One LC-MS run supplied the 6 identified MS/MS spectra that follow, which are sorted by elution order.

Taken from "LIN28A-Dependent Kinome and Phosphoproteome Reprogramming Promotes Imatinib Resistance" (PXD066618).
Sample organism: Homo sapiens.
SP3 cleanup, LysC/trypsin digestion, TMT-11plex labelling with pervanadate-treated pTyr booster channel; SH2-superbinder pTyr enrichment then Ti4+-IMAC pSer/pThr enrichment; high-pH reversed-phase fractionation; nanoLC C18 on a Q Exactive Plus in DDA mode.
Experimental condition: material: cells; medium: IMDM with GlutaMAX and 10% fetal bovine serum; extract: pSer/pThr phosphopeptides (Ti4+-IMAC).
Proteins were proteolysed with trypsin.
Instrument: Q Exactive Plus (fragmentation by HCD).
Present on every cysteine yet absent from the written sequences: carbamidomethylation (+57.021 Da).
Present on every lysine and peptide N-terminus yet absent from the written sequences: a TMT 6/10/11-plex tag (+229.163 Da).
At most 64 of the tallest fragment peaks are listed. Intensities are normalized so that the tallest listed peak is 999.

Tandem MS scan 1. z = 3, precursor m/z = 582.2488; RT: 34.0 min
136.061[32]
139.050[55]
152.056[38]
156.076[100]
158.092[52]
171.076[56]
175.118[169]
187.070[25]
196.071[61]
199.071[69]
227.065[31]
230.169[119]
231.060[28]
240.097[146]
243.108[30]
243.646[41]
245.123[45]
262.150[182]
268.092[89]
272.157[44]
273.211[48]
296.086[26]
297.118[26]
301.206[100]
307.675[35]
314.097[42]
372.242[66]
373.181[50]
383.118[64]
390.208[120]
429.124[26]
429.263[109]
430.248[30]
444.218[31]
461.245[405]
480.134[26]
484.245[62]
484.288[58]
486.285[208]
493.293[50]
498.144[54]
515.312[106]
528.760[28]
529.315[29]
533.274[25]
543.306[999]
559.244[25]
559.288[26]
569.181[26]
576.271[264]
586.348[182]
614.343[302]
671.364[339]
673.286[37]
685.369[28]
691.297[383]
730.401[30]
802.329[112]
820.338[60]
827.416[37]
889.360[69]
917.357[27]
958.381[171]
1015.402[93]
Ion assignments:
175.118 y1 +R
262.150 y2 +S
390.208 y3 +Q
461.245 y4 +A
576.271 y5 +D
691.297 y6 +D
820.338 y7 +E
301.206 b1 +A
372.242 b2 +A
429.263 b3 +G
486.285 b4 +G
543.306 b5 +G
614.343 b6 +A
671.364 b7 +G
158.092 y1-NH3
245.123 y2-NH3
373.181 y3-NH3
444.218 y4-NH3
559.244 y5-NH3
673.286 y6-H2O
802.329 y7-H2O
889.360 y8-H3PO4
827.416 b9-H3PO4
273.211 a1
515.312 a5
586.348 a6
187.070 DA internal
231.060 DD internal
243.108 AGGG internal
230.169 cleaved tag
Proposed sequence: AAGGGAGSS[Phospho]EDDAQSR, probability 85%; alternatively AAGGGAGS[Phospho]SEDDAQSR, probability 10%
Theoretical neutral mass: 1743.7264 Da
Precursor error: -1.0 ppm
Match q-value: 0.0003
From protein: Golgi phosphoprotein 3 (GOLPH3, Q9H4A6)
Observed mass: 1743.725 Da

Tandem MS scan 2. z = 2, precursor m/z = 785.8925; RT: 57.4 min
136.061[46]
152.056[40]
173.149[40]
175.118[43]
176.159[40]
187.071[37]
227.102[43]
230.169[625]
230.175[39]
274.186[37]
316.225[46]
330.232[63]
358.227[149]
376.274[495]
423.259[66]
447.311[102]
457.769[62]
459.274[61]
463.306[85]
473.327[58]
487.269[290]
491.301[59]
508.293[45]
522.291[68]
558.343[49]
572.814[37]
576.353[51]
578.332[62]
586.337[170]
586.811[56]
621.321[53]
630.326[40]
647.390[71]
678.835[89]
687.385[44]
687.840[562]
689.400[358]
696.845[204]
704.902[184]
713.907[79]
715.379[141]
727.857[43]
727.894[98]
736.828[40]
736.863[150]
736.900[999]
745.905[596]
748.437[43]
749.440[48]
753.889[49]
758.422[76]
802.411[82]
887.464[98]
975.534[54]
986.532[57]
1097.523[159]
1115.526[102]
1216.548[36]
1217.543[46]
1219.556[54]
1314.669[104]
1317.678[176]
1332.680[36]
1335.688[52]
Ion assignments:
376.274 y1 +K
491.301 y2 +D
689.400 y4 +PT
358.227 b1 +Q
487.269 b2 +E
586.337 b3 +V
715.379 b4 +E
758.422 y5-H3PO4
887.464 y6-H3PO4
986.532 y7-H3PO4
1097.523 b8-H3PO4
330.232 a1
459.274 a2
558.343 a3
687.385 a4
736.900 p-H3PO4²⁺
230.169 cleaved tag
Proposed sequence: QEVES[Phospho]PTDK, probability 99%
Theoretical neutral mass: 1569.7693 Da
Precursor error: +0.7 ppm
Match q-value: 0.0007
From protein: Transcriptional activator Myb (MYB, P10242)
Observed mass: 1569.770 Da

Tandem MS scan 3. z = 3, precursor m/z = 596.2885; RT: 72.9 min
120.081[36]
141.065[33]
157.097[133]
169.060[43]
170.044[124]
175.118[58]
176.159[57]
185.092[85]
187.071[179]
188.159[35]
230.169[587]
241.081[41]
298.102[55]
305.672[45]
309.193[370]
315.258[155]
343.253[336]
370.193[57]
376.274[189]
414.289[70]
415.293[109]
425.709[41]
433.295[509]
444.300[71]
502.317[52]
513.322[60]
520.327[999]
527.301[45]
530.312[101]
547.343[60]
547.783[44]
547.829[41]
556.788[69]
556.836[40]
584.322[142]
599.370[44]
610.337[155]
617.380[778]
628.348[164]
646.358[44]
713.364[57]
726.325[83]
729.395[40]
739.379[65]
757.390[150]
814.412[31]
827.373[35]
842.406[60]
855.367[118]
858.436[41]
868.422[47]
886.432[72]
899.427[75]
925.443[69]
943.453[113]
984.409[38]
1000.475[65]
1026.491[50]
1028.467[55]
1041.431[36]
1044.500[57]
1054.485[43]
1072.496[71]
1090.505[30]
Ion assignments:
376.274 y1 +K
433.295 y2 +G
520.327 y3 +S
617.380 y4 +P
309.193 y4²⁺
343.253 b1 +L
444.300 b2 +T
726.325 b4 +S[Phospho]D
855.367 b5 +E
984.409 b6 +E
1041.431 b7 +G
502.317 y3-H2O
599.370 y4-H2O
729.395 y5-NH3
1044.500 y8-NH3
513.322 b3-H3PO4
628.348 b4-H3PO4
757.390 b5-H3PO4
886.432 b6-H3PO4
943.453 b7-H3PO4
1072.496 b8-H3PO4
315.258 a1
827.373 a5
157.097 PS-CO internal
169.060 EG-H2O internal
185.092 PS internal
187.071 EG internal
230.169 cleaved tag
Proposed sequence: LTS[Phospho]DEEGEPSGK, probability 98%
Theoretical neutral mass: 1785.8439 Da
Precursor error: -0.1 ppm
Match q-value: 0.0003
From protein: RNA polymerase-associated protein LEO1 (LEO1, Q8WVC0)
Observed mass: 1785.844 Da

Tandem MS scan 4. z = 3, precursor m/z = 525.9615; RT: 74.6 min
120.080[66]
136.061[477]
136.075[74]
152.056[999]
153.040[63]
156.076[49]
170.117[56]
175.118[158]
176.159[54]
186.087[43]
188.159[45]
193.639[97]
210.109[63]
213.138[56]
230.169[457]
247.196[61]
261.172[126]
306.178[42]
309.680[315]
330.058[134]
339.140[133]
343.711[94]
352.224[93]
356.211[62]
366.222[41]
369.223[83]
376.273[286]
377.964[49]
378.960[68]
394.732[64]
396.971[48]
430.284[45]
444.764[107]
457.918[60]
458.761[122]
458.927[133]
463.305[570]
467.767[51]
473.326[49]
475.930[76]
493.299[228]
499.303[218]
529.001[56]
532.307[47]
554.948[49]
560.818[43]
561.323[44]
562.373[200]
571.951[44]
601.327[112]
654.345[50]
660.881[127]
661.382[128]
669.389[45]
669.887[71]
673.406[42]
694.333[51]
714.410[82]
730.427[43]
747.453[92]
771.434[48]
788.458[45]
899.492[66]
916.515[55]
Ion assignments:
376.273 y1 +K
463.305 y2 +S
562.373 y3 +V
747.453 y5 +GQ
193.639 b1²⁺ +R
673.406 y4-NH3
730.427 y5-NH3
532.307 b2-NH3
309.680 b3-H3PO4²⁺
366.222 b4-H3PO4²⁺
788.458 b5-H3PO4
394.732 b5-H3PO4²⁺
916.515 b6-H3PO4
458.761 b6-H3PO4²⁺
493.299 p-H3PO4³⁺
136.075 Y immonium
230.169 cleaved tag
Proposed sequence: RYS[Phospho]LGQVSK, probability 99%
Theoretical neutral mass: 1574.8587 Da
Precursor error: +2.5 ppm
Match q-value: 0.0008
From protein: Ventricular zone-expressed PH domain-containing protein homolog 1 (VEPH1, Q14D04)
Observed mass: 1574.863 Da

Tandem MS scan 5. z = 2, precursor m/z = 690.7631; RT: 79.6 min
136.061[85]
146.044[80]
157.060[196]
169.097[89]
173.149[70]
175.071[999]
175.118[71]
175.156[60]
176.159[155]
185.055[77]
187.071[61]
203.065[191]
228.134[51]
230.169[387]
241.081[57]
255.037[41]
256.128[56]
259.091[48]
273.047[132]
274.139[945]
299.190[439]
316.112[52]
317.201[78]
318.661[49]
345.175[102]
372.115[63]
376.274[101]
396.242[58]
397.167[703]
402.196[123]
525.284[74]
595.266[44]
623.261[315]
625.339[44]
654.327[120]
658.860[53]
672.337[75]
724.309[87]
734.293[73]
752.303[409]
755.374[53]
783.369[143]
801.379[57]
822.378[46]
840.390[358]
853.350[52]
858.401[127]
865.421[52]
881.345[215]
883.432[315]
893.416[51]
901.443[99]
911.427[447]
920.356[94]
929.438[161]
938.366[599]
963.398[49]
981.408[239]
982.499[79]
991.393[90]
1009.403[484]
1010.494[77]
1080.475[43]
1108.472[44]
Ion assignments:
273.047 y2 +S[Phospho]S
372.115 y3 +V
397.167 b1 +S[Phospho]
623.261 b3 +PE
752.303 b4 +E
881.345 b5 +E
938.366 b6 +G
1009.403 b7 +A
1108.472 b8 +V
175.071 y2-H3PO4
255.037 y2-H2O
274.139 y3-H3PO4
345.175 y4-H3PO4
402.196 y5-H3PO4
396.242 b2-H3PO4
525.284 b3-H3PO4
654.327 b4-H3PO4
734.293 b4-H2O
783.369 b5-H3PO4
840.390 b6-H3PO4
920.356 b6-H2O
911.427 b7-H3PO4
991.393 b7-H2O
1010.494 b8-H3PO4
595.266 a3
724.309 a4
853.350 a5
981.408 a7
1080.475 a8
187.071 EG internal
228.134 GAV internal
241.081 EE-H2O internal
259.091 EE internal
316.112 EEG internal
230.169 cleaved tag
Proposed sequence: S[Phospho]PEEEGAVS[Phospho]S, probability 90%; alternatively S[Phospho]PEEEGAVSS[Phospho], probability 10%
Theoretical neutral mass: 1379.5098 Da
Precursor error: +1.4 ppm
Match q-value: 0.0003
From protein: Serine/arginine-rich splicing factor 2 (SRSF2, Q01130)
Observed mass: 1379.512 Da

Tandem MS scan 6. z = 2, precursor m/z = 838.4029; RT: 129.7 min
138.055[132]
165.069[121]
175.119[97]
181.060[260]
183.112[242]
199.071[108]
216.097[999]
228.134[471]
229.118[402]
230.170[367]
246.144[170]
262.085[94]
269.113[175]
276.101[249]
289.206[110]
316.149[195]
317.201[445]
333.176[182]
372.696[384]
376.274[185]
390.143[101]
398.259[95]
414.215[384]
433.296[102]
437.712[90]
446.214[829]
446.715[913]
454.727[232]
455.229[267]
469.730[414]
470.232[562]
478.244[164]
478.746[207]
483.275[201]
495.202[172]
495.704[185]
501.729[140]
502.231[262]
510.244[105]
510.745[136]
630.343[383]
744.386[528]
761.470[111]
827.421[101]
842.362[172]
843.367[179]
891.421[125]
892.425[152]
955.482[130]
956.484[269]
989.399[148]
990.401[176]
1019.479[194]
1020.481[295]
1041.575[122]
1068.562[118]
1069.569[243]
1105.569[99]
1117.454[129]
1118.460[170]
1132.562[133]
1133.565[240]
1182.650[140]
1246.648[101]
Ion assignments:
246.144 y2 +QV
333.176 y3 +S
317.201 b1 +S
842.362 b5
989.399 b6 +M[Oxidation]
1117.454 b7 +Q
228.134 y2-H2O
229.118 y2-NH3
316.149 y3-NH3
483.275 b3-H3PO4
630.343 b4-H3PO4
744.386 b5-H3PO4
891.421 b6-H3PO4
1019.479 b7-H3PO4
1132.562 b8-H3PO4
289.206 a1
390.143 NM[Oxidation]Q internal
230.170 cleaved tag
843.367 b5 isotope
990.401 b6 isotope
1118.460 b7 isotope
Proposed sequence: SPS[Phospho]FNM[Oxidation]QLISQV, probability 99%
Theoretical neutral mass: 1674.7891 Da
Precursor error: +1.3 ppm
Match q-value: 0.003
From protein: Hyccin 2 (HYCC2, Q8IXS8)
Observed mass: 1674.791 Da